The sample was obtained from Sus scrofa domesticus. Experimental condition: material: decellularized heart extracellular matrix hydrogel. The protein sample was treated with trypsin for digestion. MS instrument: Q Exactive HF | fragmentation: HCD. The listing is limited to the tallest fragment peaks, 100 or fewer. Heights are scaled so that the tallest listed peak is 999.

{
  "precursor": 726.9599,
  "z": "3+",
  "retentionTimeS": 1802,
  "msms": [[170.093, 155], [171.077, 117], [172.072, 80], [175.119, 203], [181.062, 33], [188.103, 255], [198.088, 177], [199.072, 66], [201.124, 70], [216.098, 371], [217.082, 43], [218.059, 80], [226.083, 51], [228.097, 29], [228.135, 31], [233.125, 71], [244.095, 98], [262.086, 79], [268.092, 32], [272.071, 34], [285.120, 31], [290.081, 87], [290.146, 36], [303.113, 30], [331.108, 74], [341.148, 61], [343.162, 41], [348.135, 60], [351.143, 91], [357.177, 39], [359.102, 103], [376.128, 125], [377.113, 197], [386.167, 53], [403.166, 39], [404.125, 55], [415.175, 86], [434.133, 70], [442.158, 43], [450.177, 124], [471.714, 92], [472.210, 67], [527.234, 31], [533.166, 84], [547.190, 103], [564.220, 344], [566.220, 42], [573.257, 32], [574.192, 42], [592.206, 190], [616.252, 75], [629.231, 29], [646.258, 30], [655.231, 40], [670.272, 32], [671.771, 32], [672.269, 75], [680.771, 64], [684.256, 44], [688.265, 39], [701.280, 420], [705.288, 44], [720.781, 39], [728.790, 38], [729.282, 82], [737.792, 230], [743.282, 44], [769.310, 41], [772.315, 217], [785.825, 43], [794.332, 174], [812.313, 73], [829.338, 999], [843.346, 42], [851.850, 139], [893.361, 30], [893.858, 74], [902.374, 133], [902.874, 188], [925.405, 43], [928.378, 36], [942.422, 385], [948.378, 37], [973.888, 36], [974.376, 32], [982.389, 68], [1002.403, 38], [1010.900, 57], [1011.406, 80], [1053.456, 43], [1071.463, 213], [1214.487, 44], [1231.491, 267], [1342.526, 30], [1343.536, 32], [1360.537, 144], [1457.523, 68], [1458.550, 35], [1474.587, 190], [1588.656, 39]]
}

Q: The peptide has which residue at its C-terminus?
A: R, arginine.

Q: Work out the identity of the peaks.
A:
  175.119 y1
  290.146 y2
  450.177 y3
  564.220 y4
  701.280 y5
  351.143 y5++
  772.315 y6
  829.338 y7
  415.175 y7++
  942.422 y8
  471.714 y8++
  1071.463 y9
  1231.491 y10
  616.252 y10++
  1360.537 y11
  680.771 y11++
  1474.587 y12
  737.792 y12++
  794.332 y13++
  851.850 y14++
  902.374 y15++
  982.389 y16++
  1010.900 y17++
  216.098 b2
  376.128 b3
  592.206 b5
  705.288 b6
  948.378 b8
  217.082 y3-NH3++
  547.190 y4-NH3
  684.256 y5-NH3
  812.313 y7-NH3
  1053.456 y9-H2O
  527.234 y9-H2O++
  1342.526 y11-H2O
  671.771 y11-H2O++
  728.790 y12-H2O++
  729.282 y12-NH3++
  785.825 y13-NH3++
  893.361 y15-H2O++
  893.858 y15-NH3++
  198.088 b2-H2O
  574.192 b5-H2O
  188.103 a2
  348.135 a3
  218.059 int(GC(+57.02))
  226.083 int(NE-H2O)
  228.135 int(IN)
  244.095 int(NE)
  262.086 int(C(+57.02)T)
  272.071 int(EC(+57.02)-H2O)
  290.081 int(EC(+57.02))
  343.162 int(DIN)
  357.177 int(INE)
  359.102 int(C(+57.02)TD-H2O)
  377.113 int(C(+57.02)TD)
  403.166 int(C(+57.02)EI)
  404.125 int(NEC(+57.02))
  434.133 int(GC(+57.02)TD)
  533.166 int(NEC(+57.02)E)
  902.874 y15++ M+1
  1011.406 y17++ M+1
  1343.536 y11-H2O M+1

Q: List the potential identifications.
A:
1) (+57.02)-TGC(+57.02)TDINEC(+57.02)EIGAHNC(+57.02)DR	90%

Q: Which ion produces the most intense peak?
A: The peak at m/z 829.338 is the ion y7, which here means the last 7 residues (GAHNCDR), charge 1+.

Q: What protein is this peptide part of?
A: Fibrillin-1 (FBN1, Q9TV36), residues 1318 to 1335 (other genes whose proteins hold it: 8).